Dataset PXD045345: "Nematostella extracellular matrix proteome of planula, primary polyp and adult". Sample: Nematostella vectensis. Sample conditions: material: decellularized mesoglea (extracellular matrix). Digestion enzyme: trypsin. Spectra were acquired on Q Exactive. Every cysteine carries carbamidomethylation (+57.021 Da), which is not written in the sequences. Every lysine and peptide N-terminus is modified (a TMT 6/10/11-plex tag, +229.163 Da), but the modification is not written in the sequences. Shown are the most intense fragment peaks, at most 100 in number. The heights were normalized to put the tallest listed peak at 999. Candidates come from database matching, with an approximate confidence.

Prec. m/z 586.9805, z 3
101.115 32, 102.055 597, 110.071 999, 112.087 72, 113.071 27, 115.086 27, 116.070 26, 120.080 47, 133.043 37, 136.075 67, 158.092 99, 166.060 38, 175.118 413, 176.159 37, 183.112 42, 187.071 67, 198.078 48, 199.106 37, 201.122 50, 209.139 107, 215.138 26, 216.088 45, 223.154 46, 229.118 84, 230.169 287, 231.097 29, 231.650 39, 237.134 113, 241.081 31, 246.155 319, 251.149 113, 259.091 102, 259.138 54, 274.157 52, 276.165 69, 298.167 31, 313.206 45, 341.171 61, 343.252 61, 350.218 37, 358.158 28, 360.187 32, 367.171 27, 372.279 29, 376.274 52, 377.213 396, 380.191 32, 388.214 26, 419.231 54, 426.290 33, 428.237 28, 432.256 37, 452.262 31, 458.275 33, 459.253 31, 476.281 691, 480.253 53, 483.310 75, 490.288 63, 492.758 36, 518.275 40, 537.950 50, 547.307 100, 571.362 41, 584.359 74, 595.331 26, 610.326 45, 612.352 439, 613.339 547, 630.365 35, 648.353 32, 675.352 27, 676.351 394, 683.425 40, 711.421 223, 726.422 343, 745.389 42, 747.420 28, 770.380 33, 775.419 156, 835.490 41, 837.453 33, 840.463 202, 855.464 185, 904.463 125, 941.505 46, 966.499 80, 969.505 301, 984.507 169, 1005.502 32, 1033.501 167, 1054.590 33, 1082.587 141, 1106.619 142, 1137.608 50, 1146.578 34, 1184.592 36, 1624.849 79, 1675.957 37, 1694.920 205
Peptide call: M[+15.9949]LGEVEQ[+0.9840]LHVTTR (very high, 98%)
Molecular formula: C72[13C]4H128N19[15N]O25S
Theoretical neutral mass: 1757.9185 Da
Error: +0.7 ppm
Bond coverage: 11 of 12
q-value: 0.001
Source protein: Laminin subunit gamma-1 (NEMVEDRAFT_v1g119462, A7SIF3)
Protein positions: 1218-1230
Species: Nematostella vectensis
Neutral mass: 1757.920 Da
Order taken from the database: M1-L2
Assignments:
m/z 102.055: immonium E
m/z 110.071: immonium H
m/z 112.087: immonium R-NH3
m/z 158.092: y1-NH3
m/z 175.118: y1
m/z 183.112: internal VT-H2O
m/z 187.071: internal GE
m/z 201.122: internal VT
m/z 209.139: internal HV-CO
m/z 223.154: internal LH-CO
m/z 229.118: internal EV
m/z 230.169: tag ion
m/z 231.097: internal EQ[+0.9840]-CO
m/z 237.134: internal HV
m/z 241.081: internal EQ[+0.9840]-H2O
m/z 251.149: internal LH
m/z 259.091: internal EQ[+0.9840]
m/z 259.138: y2-NH3
m/z 276.165: y2
m/z 298.167: y5-H2O²⁺
m/z 350.218: internal LHV
m/z 358.158: internal EVE
m/z 360.187: y3-NH3
m/z 377.213: y3
m/z 380.191: internal Q[+0.9840]LH
m/z 419.231: y7-H2O²⁺
m/z 426.290: b2-CH4SO
m/z 428.237: y7²⁺
m/z 458.275: y4-H2O
m/z 459.253: y4-NH3
m/z 476.281: y4
m/z 483.310: b3-CH4SO
m/z 490.288: b2
m/z 492.758: y8²⁺
m/z 547.307: b3
m/z 595.331: y5-H2O
m/z 612.352: b4-CH4SO
m/z 613.339: y5
m/z 648.353: a4
m/z 676.351: b4
m/z 711.421: b5-CH4SO
m/z 726.422: y6
m/z 747.420: a5
m/z 775.419: b5
m/z 837.453: y7-H2O
m/z 840.463: b6-CH4SO
m/z 855.464: y7
m/z 904.463: b6
m/z 966.499: y8-H2O
m/z 969.505: b7-CH4SO
m/z 984.507: y8
m/z 1005.502: a7
m/z 1033.501: b7
m/z 1082.587: b8-CH4SO
m/z 1146.578: b8